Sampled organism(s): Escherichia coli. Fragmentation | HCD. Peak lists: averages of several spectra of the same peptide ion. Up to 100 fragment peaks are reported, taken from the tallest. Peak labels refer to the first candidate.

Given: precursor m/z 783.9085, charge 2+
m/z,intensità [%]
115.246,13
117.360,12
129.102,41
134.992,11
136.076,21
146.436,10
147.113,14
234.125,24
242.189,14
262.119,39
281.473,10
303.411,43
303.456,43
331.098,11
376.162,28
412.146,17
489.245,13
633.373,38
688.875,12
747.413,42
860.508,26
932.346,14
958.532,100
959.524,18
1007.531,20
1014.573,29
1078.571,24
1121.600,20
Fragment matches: 633.373 is y5, 747.413 is y6 +N, 860.508 is y7 +I, 1007.531 is y8 +M[+15.9949], 1078.571 is y9 +A, 262.119 is b2 +NF, 376.162 is b3 +N, 489.245 is b4 +L, 1014.573 is y9-CH4SO, 234.125 is a2
Potential peptides:
1) NFNLAM[+15.9949]INPIFTR	99%
Elemental formula: C71H111N19O19S
Calculated mass: 1565.8024 Da
Source protein: Translocation and assembly module subunit TamB (tamB, P39321)